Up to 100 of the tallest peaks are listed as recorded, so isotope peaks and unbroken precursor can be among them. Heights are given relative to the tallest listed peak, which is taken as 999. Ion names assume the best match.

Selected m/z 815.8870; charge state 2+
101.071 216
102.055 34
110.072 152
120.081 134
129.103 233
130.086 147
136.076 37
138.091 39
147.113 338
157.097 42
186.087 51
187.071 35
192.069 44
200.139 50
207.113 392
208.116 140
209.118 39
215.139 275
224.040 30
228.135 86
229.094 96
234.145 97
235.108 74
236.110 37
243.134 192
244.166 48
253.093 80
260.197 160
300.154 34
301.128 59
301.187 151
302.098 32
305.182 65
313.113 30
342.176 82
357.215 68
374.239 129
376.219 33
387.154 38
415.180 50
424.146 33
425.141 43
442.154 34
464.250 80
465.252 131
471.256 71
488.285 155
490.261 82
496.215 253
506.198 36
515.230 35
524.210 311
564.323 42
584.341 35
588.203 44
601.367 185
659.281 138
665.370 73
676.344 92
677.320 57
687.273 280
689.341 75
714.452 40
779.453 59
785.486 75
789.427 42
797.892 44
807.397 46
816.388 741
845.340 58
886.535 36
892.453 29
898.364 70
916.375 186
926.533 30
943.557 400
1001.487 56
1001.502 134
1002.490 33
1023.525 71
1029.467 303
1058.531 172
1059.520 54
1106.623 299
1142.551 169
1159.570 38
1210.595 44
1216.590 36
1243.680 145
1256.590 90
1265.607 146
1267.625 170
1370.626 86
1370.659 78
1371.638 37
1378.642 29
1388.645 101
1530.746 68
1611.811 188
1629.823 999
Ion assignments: 147.11 (y1 +K), 234.15 (y2 +S), 305.18 (y3 +A), 376.22 (y4 +A), 490.26 (y5 +N), 676.34 (y6 +W), 789.43 (y7 +I), 1001.50 (y9 +PD), 1058.53 (y10 +G), 1159.57 (y11 +T), 1216.59 (y12 +G), 1388.65 (y14 +GD), 243.13 (b2 +IE), 300.15 (b3 +G), 415.18 (b4 +D), 129.10 (y1-H2O), 130.09 (y1-NH3), 1142.55 (y11-NH3), 1370.63 (y14-H2O), 215.14 (a2), 302.10 (int EGD), 102.06 (imm(E)), 1371.64 (y14-H2O M+1)
Match: IEGDGTGPDIWNAASK
Assignment confidence: near certain
Other possibilities: -
PTMs: none
Chemical formula: C70H107N19O26
Calculated mass: 1629.7635 Da
Precursor mass error: -2.5 ppm
Measured neutral mass: 1629.759 Da
Cleavage: one end was not made by the enzyme

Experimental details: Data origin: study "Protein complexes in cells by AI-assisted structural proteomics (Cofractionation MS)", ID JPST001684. Sample species: Bacillus subtilis subsp. subtilis str. 168. Experimental condition: strain: 168. enzyme=trypsin. Note that the instrument was Q Exactive.